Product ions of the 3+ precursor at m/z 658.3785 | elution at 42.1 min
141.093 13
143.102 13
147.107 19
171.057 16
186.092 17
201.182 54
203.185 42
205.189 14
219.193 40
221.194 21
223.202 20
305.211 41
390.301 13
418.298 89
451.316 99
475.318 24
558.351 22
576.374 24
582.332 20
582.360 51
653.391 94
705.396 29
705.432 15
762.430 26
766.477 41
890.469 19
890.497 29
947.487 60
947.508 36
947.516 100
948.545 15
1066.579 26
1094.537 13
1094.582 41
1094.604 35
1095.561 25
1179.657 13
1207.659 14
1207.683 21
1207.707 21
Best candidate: (itraq8)-IGTEGQGFLIAMK(itraq8)
Estimated confidence: 99%
Other contenders: none found
Molecular formula: C75[13C]14H149N21[15N]2O24S; Mass error: -7.1 ppm; Intensity explained: 53%; Cleavages seen: 12 of 12; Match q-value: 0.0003; Source protein: Isobutyryl-CoA dehydrogenase, mitochondrial (Acad8, Q9D7B6); Species: Mus musculus; Observed mass: 1972.114 Da
Annotation: 451.316 (y1) | 582.360 (y2) | 653.391 (y3) | 766.477 (y4) | 418.298 (b1) | 475.318 (b2) | 576.374 (b3) | 705.396 (b4) | 762.430 (b5) | 890.497 (b6) | 947.508 (b7) | 1094.582 (b8) | 1207.659 (b9) | 558.351 (b3-H2O) | 390.301 (a1) | 1066.579 (a8) | 305.211 (whole tag)

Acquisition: Taxonomy: Mus musculus. Proteins were proteolysed with trypsin. The spectra were recorded on TripleTOF 5600.